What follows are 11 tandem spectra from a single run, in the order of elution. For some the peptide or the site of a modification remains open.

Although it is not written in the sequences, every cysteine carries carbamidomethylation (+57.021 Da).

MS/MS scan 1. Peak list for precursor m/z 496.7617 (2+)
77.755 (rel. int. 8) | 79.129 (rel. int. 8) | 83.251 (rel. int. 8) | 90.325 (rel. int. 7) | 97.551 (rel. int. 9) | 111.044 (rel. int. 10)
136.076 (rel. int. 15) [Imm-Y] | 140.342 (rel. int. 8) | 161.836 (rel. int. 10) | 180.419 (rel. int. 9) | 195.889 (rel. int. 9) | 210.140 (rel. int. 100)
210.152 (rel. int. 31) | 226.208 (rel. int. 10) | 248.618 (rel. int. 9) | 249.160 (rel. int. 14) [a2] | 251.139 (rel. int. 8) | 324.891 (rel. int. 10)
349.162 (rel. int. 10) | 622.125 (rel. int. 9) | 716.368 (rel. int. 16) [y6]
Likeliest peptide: YLEQQGVR
Chance of being right: 60%
Precursor neutral mass: 991.509 Da

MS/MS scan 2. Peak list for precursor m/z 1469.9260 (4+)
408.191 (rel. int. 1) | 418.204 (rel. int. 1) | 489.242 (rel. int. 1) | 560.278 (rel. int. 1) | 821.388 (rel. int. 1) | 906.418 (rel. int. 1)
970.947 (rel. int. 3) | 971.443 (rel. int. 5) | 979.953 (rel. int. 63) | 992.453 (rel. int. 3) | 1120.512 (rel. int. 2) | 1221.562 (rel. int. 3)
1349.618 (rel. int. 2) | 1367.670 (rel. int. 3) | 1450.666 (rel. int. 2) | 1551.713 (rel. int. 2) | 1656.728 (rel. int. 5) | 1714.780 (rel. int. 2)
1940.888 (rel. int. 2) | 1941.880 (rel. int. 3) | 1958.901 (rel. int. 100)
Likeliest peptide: no confident match
Precursor neutral mass: 5875.675 Da

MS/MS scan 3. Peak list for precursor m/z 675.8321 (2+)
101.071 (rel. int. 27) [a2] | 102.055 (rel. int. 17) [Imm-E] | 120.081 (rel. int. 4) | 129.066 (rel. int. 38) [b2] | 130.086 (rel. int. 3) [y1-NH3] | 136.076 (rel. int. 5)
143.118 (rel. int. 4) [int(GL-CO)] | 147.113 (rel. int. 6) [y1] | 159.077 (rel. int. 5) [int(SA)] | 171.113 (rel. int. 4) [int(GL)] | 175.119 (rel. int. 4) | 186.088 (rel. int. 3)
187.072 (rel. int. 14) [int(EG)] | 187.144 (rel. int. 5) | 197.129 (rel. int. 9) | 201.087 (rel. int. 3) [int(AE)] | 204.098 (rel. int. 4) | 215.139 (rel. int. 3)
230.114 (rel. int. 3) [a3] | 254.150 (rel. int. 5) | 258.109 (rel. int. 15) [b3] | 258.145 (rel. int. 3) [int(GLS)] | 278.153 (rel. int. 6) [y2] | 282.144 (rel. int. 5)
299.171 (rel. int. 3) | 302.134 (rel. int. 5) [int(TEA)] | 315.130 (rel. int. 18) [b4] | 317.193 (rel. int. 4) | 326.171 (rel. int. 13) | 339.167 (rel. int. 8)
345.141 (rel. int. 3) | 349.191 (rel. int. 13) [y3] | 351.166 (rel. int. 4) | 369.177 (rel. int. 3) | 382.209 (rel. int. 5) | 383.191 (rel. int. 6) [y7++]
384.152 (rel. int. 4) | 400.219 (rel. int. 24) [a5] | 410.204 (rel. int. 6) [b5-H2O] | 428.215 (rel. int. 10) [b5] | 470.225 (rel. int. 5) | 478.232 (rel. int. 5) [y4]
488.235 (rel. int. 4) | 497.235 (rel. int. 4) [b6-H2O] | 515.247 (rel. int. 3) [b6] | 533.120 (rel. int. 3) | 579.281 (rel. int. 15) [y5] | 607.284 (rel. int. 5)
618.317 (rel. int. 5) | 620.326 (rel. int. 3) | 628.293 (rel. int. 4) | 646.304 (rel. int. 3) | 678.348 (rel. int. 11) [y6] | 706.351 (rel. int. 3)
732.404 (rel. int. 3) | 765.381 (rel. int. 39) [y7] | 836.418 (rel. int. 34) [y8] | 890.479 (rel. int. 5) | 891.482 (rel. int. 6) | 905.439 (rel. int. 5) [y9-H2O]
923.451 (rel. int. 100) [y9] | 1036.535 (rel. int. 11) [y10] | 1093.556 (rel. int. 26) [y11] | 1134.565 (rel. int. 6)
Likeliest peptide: GAEGLSASVTEAMK
Chance of being right: 99%
Calculated mass: 1349.6497 Da
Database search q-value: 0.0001
Protein's organism: Synechocystis sp.
Precursor neutral mass: 1349.650 Da

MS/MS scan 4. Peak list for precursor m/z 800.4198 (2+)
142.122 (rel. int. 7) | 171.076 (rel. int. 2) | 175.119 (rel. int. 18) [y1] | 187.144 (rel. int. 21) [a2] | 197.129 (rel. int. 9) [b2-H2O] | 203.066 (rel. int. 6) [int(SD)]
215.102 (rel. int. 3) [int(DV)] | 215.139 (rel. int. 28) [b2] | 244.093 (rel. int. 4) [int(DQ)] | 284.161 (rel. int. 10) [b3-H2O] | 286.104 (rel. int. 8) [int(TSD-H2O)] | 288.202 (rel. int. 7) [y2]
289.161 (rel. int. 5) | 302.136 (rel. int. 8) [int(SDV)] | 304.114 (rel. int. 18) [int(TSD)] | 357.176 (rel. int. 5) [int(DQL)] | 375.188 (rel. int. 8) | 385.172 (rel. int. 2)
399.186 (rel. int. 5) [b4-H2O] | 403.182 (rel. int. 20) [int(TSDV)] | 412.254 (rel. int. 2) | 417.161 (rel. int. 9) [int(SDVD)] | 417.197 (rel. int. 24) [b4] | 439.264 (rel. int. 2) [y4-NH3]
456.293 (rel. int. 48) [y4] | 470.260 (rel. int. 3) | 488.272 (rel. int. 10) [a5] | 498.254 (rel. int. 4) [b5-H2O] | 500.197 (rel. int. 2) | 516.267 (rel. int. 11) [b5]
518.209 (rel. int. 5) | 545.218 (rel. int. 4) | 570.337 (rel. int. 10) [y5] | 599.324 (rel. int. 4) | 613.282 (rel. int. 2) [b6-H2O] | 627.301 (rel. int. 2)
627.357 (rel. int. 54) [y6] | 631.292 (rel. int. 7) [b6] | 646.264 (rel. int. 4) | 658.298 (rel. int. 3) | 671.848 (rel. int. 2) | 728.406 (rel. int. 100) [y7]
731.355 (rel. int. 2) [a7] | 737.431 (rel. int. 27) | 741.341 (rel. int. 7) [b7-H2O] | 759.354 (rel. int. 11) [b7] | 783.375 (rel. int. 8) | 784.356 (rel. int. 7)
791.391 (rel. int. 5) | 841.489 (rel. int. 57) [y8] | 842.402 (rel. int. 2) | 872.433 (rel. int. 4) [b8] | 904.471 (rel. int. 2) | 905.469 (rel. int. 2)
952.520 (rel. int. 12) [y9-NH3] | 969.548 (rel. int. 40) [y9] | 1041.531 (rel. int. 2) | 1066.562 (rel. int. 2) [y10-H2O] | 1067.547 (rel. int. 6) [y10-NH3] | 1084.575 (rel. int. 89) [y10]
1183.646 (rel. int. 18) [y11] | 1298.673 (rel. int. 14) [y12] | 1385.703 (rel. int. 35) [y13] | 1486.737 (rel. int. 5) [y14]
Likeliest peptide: ITSDVDQLTGNPALR
Chance of being right: 99%
Calculated mass: 1598.8264 Da
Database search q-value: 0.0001
Protein's organism: Synechocystis sp.
Precursor neutral mass: 1598.825 Da

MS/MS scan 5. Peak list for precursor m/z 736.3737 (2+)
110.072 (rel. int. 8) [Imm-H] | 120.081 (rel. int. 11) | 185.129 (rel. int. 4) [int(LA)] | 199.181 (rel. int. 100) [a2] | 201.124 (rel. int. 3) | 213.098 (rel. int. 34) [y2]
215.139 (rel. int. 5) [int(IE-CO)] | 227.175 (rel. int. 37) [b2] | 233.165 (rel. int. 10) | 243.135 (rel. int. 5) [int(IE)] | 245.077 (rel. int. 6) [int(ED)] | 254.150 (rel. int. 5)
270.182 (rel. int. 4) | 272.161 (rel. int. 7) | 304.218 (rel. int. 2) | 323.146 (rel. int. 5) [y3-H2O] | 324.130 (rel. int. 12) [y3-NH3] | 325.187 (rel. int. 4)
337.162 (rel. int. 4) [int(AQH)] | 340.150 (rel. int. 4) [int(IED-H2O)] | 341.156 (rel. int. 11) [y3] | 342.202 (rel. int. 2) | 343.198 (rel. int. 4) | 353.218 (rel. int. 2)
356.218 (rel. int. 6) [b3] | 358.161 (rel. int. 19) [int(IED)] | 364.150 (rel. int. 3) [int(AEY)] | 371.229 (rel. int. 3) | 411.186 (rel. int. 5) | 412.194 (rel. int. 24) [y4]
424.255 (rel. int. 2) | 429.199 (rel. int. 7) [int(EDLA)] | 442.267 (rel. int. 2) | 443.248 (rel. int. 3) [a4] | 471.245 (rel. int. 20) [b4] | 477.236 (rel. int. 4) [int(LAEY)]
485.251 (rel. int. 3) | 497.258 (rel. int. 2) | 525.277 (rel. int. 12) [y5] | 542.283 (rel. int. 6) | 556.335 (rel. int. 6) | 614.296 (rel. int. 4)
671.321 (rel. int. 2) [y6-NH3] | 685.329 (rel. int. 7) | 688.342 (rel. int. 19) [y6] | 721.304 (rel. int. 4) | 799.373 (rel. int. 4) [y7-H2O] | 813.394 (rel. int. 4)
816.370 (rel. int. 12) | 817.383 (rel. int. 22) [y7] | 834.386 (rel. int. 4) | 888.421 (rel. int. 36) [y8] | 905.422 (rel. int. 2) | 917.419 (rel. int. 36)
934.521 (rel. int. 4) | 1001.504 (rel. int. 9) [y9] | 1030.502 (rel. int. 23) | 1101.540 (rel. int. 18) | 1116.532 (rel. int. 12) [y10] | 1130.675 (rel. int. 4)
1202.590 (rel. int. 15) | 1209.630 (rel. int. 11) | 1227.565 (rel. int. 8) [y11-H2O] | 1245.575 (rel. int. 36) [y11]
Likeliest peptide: LIEDLAEYLAQHG
Chance of being right: 99%
Calculated mass: 1470.7355 Da
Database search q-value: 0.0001
Protein's organism: Synechocystis sp.
Precursor neutral mass: 1470.733 Da

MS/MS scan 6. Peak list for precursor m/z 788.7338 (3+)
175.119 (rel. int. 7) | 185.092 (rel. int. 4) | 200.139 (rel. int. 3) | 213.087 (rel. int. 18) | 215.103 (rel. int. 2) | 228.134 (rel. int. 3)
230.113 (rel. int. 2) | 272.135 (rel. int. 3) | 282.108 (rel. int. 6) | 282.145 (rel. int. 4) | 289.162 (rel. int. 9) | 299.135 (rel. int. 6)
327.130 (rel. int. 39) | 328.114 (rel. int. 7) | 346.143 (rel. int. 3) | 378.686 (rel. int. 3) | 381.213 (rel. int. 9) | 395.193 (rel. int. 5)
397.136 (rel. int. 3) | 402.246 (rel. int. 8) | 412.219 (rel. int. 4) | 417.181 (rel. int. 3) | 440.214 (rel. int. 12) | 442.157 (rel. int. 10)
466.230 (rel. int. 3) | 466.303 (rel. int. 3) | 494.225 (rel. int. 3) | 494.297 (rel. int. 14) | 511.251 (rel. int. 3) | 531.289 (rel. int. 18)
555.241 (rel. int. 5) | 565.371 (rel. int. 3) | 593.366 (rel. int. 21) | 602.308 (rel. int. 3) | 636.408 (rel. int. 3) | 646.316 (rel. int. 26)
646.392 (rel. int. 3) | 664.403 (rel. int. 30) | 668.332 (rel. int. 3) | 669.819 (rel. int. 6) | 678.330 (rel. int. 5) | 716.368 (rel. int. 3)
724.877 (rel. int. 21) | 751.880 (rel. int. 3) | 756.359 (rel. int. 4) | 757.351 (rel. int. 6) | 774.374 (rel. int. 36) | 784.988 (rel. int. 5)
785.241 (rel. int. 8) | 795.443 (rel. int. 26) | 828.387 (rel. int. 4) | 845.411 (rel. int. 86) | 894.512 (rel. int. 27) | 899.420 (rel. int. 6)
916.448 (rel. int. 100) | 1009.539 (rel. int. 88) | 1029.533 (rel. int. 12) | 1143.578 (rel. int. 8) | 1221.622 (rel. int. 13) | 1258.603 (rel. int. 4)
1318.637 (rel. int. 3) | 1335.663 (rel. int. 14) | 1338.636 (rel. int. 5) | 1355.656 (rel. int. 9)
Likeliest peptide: not identified
Precursor neutral mass: 2363.180 Da

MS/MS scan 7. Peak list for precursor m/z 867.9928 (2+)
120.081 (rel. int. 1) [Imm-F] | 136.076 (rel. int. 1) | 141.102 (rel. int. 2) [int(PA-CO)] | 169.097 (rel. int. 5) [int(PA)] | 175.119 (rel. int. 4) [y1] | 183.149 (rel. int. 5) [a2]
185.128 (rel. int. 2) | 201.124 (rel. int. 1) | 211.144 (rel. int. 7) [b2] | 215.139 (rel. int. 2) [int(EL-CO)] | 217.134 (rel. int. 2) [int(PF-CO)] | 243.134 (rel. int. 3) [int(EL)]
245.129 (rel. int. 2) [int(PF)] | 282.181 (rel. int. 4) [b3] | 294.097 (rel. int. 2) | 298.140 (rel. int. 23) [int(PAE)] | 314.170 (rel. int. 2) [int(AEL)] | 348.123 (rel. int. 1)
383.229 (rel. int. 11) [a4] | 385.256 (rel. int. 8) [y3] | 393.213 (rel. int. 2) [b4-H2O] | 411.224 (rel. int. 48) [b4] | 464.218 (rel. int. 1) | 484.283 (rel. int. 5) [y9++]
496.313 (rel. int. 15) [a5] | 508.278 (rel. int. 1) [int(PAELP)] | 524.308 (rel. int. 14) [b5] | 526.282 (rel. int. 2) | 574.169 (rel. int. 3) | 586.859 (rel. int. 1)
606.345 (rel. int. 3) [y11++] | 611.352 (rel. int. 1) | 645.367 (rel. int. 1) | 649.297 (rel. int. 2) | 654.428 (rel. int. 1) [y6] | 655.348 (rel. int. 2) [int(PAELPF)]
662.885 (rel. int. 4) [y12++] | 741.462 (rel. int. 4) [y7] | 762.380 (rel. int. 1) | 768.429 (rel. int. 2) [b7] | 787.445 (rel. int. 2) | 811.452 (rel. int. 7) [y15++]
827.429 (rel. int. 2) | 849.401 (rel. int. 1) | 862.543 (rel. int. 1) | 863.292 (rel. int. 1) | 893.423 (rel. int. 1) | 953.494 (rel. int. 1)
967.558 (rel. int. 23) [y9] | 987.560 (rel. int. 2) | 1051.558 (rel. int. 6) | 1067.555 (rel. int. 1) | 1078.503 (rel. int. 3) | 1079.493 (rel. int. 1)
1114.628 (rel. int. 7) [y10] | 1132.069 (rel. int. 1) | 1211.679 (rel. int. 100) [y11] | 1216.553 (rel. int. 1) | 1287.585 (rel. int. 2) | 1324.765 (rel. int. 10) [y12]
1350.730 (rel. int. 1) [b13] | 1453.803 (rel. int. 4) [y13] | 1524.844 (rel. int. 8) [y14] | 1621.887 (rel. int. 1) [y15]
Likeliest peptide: IPAELPFPESGLVPLR
Chance of being right: 99%
Calculated mass: 1733.9716 Da
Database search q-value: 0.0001
Protein's organism: Synechocystis sp.
Precursor neutral mass: 1733.971 Da

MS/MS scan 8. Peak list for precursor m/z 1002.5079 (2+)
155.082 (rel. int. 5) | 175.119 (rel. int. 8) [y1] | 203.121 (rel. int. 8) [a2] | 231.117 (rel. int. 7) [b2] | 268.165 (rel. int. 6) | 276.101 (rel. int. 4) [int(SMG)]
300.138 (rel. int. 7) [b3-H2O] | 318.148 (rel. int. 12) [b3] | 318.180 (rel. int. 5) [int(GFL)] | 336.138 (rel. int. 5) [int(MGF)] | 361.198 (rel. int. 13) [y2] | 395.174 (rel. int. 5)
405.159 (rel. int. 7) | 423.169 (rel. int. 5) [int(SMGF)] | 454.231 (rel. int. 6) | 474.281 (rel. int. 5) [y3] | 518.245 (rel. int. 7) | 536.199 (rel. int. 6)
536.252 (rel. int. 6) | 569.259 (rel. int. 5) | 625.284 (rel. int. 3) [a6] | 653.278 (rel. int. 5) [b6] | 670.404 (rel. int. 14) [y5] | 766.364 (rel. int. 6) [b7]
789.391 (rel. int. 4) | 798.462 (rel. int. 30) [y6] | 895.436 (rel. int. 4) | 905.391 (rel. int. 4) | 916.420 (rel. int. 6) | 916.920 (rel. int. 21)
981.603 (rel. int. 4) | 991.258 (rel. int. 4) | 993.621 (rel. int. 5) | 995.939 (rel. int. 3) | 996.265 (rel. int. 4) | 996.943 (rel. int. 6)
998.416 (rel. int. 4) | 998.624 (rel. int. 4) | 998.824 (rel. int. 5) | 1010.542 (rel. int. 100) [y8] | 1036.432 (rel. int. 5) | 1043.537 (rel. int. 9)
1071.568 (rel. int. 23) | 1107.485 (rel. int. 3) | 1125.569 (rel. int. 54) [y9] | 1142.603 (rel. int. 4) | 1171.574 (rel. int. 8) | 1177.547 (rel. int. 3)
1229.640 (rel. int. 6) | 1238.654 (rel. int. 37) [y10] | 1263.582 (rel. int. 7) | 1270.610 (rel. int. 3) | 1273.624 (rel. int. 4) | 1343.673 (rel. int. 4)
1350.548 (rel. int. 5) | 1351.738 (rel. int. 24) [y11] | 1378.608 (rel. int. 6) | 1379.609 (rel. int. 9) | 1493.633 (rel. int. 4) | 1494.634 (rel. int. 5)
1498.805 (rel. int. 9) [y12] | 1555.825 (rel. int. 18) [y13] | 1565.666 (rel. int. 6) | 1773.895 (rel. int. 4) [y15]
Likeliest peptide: MVSMGFLIDPDQPVIWR
Chance of being right: 99%
Calculated mass: 2003.0009 Da
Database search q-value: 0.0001
Protein's organism: Synechocystis sp.
Precursor neutral mass: 2003.001 Da

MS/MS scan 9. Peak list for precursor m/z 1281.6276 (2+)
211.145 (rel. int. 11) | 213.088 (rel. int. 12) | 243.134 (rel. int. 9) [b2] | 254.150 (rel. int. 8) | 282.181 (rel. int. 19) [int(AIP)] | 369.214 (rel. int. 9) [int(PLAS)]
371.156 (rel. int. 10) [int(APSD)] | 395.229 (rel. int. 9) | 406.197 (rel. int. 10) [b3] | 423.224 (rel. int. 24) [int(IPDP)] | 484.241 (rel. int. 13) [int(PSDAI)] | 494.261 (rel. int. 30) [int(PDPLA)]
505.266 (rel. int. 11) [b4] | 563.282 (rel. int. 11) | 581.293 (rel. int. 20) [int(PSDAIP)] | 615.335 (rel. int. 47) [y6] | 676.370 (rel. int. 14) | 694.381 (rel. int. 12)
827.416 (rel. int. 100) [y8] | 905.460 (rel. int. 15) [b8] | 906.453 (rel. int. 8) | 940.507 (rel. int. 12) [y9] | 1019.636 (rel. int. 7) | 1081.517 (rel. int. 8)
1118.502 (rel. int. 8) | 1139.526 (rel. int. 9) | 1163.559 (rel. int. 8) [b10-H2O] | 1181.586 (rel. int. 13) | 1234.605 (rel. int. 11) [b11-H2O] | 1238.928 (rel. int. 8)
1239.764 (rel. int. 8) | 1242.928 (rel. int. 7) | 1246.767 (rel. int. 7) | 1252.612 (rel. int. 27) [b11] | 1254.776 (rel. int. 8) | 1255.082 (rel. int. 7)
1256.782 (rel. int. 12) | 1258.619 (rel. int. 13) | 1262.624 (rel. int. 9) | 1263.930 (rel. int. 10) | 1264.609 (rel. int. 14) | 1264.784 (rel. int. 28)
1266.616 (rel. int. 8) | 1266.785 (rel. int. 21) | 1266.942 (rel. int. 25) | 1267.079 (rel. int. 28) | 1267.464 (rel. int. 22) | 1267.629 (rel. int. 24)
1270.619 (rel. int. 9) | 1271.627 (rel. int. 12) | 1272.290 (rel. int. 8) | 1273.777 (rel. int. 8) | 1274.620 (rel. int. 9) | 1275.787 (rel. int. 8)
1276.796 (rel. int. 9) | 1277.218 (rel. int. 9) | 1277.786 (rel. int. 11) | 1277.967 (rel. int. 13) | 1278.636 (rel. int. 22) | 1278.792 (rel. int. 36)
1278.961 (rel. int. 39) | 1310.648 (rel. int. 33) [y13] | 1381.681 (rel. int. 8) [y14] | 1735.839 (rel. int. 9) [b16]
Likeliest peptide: LEYVLTGEFEAPSDAIPDPLASLD
Chance of being right: 90%
Calculated mass: 2561.2425 Da
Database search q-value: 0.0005
Protein's organism: Synechocystis sp.
Precursor neutral mass: 2561.241 Da

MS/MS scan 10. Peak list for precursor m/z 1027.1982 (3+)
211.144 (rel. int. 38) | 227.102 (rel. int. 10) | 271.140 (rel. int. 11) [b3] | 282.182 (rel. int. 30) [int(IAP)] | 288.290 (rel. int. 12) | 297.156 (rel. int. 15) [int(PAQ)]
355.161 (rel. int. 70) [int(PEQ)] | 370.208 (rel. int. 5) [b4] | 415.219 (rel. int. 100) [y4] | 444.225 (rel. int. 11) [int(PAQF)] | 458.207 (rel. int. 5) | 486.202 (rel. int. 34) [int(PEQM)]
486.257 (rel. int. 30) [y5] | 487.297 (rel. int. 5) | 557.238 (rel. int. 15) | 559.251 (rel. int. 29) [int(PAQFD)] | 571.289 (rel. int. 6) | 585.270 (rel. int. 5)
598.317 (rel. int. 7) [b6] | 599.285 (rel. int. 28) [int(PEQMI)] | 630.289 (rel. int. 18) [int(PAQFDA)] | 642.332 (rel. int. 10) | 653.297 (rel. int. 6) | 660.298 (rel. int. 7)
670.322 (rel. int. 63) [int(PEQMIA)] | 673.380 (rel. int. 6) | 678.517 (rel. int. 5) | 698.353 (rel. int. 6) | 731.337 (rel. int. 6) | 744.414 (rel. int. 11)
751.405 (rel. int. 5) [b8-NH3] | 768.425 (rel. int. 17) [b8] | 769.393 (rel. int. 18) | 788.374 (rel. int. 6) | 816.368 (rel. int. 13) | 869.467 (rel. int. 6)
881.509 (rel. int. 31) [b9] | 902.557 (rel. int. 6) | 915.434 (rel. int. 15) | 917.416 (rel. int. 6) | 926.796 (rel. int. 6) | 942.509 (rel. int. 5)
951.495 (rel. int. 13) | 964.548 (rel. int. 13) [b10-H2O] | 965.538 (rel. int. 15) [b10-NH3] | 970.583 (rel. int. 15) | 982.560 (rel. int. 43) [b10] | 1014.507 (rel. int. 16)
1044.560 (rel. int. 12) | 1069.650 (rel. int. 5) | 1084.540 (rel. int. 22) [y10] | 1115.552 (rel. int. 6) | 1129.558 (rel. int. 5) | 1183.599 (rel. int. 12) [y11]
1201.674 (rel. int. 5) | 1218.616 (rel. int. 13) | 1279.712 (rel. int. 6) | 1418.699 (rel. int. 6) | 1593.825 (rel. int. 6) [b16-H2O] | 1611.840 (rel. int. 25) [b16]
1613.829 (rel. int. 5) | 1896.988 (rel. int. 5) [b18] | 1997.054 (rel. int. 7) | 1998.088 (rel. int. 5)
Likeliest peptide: QAAVDLGLLTPAQFDAWVVPEQMIAPIAD
Chance of being right: 90%
Calculated mass: 3078.5736 Da
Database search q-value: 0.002
Protein's organism: Synechocystis sp.
Precursor neutral mass: 3078.573 Da

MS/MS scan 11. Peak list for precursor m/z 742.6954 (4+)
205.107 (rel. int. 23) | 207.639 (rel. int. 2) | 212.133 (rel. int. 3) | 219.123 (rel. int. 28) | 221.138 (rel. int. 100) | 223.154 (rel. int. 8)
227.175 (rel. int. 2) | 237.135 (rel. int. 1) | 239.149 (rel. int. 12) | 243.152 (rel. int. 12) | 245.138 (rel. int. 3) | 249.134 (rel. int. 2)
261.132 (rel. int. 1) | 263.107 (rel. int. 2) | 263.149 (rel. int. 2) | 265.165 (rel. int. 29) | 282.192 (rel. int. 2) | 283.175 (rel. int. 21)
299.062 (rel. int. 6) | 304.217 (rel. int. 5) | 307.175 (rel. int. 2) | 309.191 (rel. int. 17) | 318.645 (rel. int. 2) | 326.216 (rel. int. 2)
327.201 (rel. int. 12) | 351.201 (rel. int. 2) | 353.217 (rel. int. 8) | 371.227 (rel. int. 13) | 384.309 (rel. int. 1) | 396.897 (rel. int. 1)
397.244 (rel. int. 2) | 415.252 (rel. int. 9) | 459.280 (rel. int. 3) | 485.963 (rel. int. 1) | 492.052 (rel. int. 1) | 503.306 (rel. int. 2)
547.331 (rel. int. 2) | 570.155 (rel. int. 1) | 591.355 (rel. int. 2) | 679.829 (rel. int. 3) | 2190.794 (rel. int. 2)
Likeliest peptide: not identified
Precursor neutral mass: 2966.752 Da

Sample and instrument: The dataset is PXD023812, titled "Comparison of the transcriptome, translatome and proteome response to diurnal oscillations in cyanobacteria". Sample: Synechocystis sp. PCC 6803 substr. GT-I. The study asks why oscillating transcription under day-night cycles does not translate into oscillating protein levels in cyanobacteria. Synechocystis sp. PCC 6803 was grown in a turbidostat photobioreactor under an artificial sinusoidal day-night light regime and sampled at five diurnal time points in duplicate. The runs are the shotgun proteomics layer of a transcriptome, translatome and proteome comparison. Sample conditions: strain: PCC 6803 substrain GT-I; material: cells; medium: BG-11; setting: turbidostat photobioreactor, artificial day-night light regime, 7% CO2. enzyme=trypsin. Which instrument and fragmentation? Q Exactive HF and HCD.